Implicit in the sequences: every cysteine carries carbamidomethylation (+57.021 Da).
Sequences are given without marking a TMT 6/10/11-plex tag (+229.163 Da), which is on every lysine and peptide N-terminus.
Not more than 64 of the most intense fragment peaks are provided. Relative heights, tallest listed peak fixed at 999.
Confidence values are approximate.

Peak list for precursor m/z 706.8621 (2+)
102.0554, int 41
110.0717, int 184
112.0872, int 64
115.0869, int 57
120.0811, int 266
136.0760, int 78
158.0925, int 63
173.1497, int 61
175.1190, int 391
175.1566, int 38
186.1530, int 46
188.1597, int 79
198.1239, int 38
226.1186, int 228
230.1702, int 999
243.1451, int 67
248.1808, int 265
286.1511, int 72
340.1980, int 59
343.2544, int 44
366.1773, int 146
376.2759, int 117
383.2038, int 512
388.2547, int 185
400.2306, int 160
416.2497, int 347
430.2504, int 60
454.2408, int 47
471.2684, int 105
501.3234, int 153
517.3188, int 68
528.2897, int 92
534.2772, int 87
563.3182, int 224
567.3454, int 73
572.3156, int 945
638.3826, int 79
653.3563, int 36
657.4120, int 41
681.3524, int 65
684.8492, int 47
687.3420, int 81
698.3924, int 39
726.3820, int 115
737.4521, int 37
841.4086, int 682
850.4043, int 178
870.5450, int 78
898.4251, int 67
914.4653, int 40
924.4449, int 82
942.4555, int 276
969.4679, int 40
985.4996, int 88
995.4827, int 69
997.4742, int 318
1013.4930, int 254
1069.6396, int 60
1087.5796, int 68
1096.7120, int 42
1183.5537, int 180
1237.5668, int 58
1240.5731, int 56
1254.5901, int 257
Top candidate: WFYDTAPQR
Conf.: 0.99
Modified residues: only the fixed ones; Error: +0.6 ppm; Explained intensity: 70%; Bonds covered: 7 of 8; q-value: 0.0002; Order not fixed by the main ion series: P7-Q8
What each peak is:
mz,ion
230.1702,whole tag
572.3156,y5
841.4086,b4
383.2038,y3-NH3
175.1190,y1
416.2497,b1
997.4742,y8
942.4555,b5
120.0811,imm(F)
1013.4930,b6
226.1186,internal PQ
563.3182,b2
388.2547,a1
850.4043,y7
400.2306,y3
726.3820,b3
471.2684,y4
985.4996,a6
924.4449,b5-H2O
687.3420,y6
136.0760,imm(Y)
286.1511,y2-NH3
995.4827,b6-H2O
112.0872,imm(R-NH3)
158.0925,y1-NH3
454.2408,y4-NH3
914.4653,a5
698.3924,a3
198.1239,internal PQ-CO

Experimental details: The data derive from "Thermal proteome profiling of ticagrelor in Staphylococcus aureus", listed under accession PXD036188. Source organism: Staphylococcus aureus. Sample conditions: tmt mix: ticagrelor doses and temperatures (2D thermal proteome profiling). Peptides were produced with trypsin as the protease. Recorded on Q Exactive.